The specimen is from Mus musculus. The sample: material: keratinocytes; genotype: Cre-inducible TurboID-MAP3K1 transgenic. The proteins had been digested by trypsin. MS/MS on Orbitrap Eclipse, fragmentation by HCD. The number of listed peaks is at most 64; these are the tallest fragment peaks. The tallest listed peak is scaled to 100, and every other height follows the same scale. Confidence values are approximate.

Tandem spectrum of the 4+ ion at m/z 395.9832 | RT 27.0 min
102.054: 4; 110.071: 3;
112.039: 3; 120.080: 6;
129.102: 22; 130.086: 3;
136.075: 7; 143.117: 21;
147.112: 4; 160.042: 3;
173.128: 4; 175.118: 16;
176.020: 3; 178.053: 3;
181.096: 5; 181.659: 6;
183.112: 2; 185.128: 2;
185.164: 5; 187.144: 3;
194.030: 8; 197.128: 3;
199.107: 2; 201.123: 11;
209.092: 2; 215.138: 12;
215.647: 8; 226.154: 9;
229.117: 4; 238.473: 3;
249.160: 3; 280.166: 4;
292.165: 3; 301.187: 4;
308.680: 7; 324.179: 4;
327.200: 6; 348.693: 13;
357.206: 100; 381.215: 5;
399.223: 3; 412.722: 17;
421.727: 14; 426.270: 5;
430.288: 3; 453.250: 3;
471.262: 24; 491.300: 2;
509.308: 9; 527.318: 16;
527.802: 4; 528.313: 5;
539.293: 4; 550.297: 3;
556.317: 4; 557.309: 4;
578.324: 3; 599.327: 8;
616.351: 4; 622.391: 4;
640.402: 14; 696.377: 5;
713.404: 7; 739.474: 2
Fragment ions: 175.118 is y1 | 430.288 is y3 | 215.647 is y3^2 | 280.166 is y4^2 | 616.351 is y5 | 308.680 is y5^2 | 713.404 is y6 | 357.206 is y6^2 | 238.473 is y6^3 | 421.727 is y7^2 | 471.262 is y8^2 | 527.802 is y9^2 | 578.324 is y10^2 | 226.154 is b2 | 327.200 is b3 | 426.270 is b4 | 527.318 is b5 | 640.402 is b6 | 739.474 is b7 | 599.327 is y5-17 | 696.377 is y6-17 | 348.693 is y6-17^2 | 412.722 is y7-18^2 | 509.308 is b5-18 | 622.391 is b6-18 | 173.128 is internal-TV-28 | 181.096 is internal-PT-18 | 183.112 is internal-TV-18 | 187.144 is internal-TI-28 | 197.128 is internal-TI-18 | 199.107 is internal-PT | 201.123 is internal-TV | 215.138 is internal-TI | 229.117 is internal-VE | 399.223 is internal-PTVT | 539.293 is internal-PGEVR | 102.054 is immonium E
Call: KPTVTIVEPGEVRR - 0.99
Calculated monoisotopic mass: 1579.9046 Da
Precursor error: -0.6 ppm
Matched intensity: 72%
Bond coverage: 11 of 13
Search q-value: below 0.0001
Observed mass: 1579.904 Da
Residues the ladder does not order: K1-P2, V12-R13